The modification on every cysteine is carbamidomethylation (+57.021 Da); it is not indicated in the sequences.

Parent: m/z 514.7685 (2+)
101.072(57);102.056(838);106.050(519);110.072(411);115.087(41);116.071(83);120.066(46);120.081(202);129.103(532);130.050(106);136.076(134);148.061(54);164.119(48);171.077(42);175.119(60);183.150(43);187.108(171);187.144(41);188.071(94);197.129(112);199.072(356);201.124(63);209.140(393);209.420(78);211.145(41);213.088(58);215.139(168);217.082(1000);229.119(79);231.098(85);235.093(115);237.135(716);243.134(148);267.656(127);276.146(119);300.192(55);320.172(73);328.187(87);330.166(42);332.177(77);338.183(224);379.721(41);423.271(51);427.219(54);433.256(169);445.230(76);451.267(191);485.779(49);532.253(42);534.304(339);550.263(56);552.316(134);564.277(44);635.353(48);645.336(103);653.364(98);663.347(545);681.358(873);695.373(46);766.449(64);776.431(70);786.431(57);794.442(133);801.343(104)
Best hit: HVTITEIES, 99%
Modified residues: none
Monoisotopic mass: 1027.5186 Da
Precursor mass error: +3.7 ppm
Cleavages seen: 7 of 8
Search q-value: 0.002
Neutral mass: 1027.522 Da
Termini: one end was not made by the enzyme
Matched peaks:
102.056 → immonium E
106.050 → y1
110.072 → immonium H
187.144 → int(TI-28)
197.129 → int(TI-18)
201.124 → int(VT)
209.140 → a2
213.088 → int(TE-18)
215.139 → int(TI)
217.082 → y2-18
231.098 → int(TE)
235.093 → y2
237.135 → b2
243.134 → int(EI)
267.656 → b5-18(2+)
320.172 → b3-18
330.166 → y3-18
332.177 → b6-18(2+)
338.183 → b3
423.271 → a4
433.256 → b4-18
445.230 → int(TITE)
451.267 → b4
534.304 → b5-18
552.316 → b5
653.364 → a6
663.347 → b6-18
681.358 → b6
766.449 → a7
776.431 → b7-18
794.442 → b7

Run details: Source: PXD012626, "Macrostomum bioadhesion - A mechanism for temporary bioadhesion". The sample comes from Macrostomum lignano. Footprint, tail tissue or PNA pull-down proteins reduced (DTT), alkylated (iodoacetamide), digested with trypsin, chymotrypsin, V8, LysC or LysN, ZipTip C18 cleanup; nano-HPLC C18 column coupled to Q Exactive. Sample conditions: strain: DV1; material: tail tissue; extract: deglycosylated. The digest was prepared with Lys-N. MS2 spectra: HCD, acquired on Q Exactive.